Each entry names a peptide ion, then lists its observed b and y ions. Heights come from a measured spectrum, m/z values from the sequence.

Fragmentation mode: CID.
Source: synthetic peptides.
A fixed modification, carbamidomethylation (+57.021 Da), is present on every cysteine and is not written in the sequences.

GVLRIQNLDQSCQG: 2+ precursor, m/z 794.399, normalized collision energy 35
[270.181, 1] = b3 / [364.129, 14] = y3 / [426.282, 15] = b4 / [451.161, 20] = y4 / [505.293, 2] = b9^2 /
[539.366, 17] = b5 / [569.322, 2] = b10^2 / [579.219, 21] = y5 / [612.838, 7] = b11^2 / [659.812, 6] = y11^2 /
[667.425, 69] = b6 / [692.854, 15] = b12^2 / [694.246, 53] = y6 / [716.354, 18] = y12^2 / [756.883, 100] = b13^2 /
[765.888, 3] = y13^2 / [781.468, 22] = b7 / [807.330, 10] = y7 / [894.552, 100] = b8 / [921.373, 44] = y8 /
[1009.579, 48] = b9 / [1049.432, 15] = y9 / [1137.637, 63] = b10 / [1162.516, 14] = y10 / [1224.670, 36] = b11 /
[1318.617, 3] = y11 / [1384.700, 30] = b12

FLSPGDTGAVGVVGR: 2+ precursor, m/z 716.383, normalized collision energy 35
[261.160, 4] = b2 / [331.209, 4] = y3 / [348.192, 6] = b3 / [357.716, 1] = y8^2 / [430.277, 2] = y4 /
[487.299, 11] = y5 / [542.791, 100] = y12^2 / [586.367, 79] = y6 / [617.293, 4] = b6 / [657.404, 2] = y7 /
[775.362, 1] = b8 / [815.473, 8] = y9 / [846.399, 2] = b9 / [930.500, 3] = y10 / [945.468, 5] = b10 /
[987.522, 3] = y11 / [1084.575, 25] = y12 / [1101.557, 4] = b12 / [1171.607, 9] = y13 / [1200.626, 3] = b13

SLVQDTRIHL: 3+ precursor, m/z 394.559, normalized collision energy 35
[201.123, 7] = b2 / [300.192, 1] = b3 / [320.200, 11] = y5^2 / [441.743, 6] = y7^2 / [491.277, 100] = y8^2 /
[543.277, 3] = b5 / [547.819, 2] = y9^2